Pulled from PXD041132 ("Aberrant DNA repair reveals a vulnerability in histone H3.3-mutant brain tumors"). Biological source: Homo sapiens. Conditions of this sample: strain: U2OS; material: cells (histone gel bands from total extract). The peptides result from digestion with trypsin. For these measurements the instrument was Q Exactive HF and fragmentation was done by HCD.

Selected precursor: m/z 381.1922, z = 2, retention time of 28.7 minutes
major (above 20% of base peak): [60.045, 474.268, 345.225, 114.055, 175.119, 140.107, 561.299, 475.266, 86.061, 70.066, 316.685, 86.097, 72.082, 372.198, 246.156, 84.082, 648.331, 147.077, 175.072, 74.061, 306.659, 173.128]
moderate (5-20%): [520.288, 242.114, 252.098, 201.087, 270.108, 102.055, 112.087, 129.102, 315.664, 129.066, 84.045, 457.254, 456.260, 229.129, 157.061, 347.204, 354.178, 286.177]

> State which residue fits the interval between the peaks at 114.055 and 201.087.
The interval measures 87.032 and matches serine (S), residue mass 87.032.

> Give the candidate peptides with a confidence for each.
[Acetyl]-ASSEVAR
Certainty: very strong

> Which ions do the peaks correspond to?
* 175.119 = y1 +R
* 246.156 = y2 +A
* 345.225 = y3 +V
* 474.268 = y4 +E
* 561.299 = y5 +S
* 648.331 = y6 +S
* 114.055 = b1 +[Acetyl]-A
* 201.087 = b2 +S
* 229.129 = y2-NH3
* 456.260 = y4-H2O
* 315.664 = y6-H2O²⁺
* 270.108 = b3-H2O
* 86.061 = a1
* 147.077 = int(SS-CO)
* 157.061 = int(SS-H2O)
* 175.072 = int(SS)
* 60.045 = imm(S)
* 72.082 = imm(V)
* 84.045 = imm(E-H2O)
* 102.055 = imm(E)
* 112.087 = imm(R-NH3)

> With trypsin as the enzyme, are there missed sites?
No missed sites.

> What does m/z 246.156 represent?
The signal at m/z 246.156 corresponds to y2, namely the last 2 residues (AR), charge 1+.

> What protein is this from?
Septin-10 (SEPTIN10, Q9P0V9), residues 2 to 8.